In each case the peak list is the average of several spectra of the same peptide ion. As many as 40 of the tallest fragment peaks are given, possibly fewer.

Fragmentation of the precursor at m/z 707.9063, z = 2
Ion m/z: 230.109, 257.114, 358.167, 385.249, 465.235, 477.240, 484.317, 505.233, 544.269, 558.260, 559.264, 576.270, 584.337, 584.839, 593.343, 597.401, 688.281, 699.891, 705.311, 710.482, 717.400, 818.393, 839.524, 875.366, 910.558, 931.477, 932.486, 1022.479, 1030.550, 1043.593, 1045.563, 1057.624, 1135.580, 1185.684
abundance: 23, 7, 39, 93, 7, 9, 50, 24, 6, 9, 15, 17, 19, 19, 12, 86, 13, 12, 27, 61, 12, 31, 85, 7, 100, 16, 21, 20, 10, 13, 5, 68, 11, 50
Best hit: TQQFAEILVPLR [0.99]
PTMs: none | Share of listed intensity explained: 86% | Bonds covered: 8 of 11
Fragment annotation:
385.249 y3
484.317 y4
597.401 y5
710.482 y6
839.524 y7
910.558 y8
1057.624 y9
1185.684 y10
593.343 y10++
230.109 b2
358.167 b3
505.233 b4
576.270 b5
705.311 b6
818.393 b7
931.477 b8
1030.550 b9
584.337 y10-H2O++
558.260 b5-H2O
688.281 b6-NH3
477.240 a4
584.839 y10-H2O++ isotope

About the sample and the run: The biological material was derived from Zea mays. The experiment used CID for fragmentation.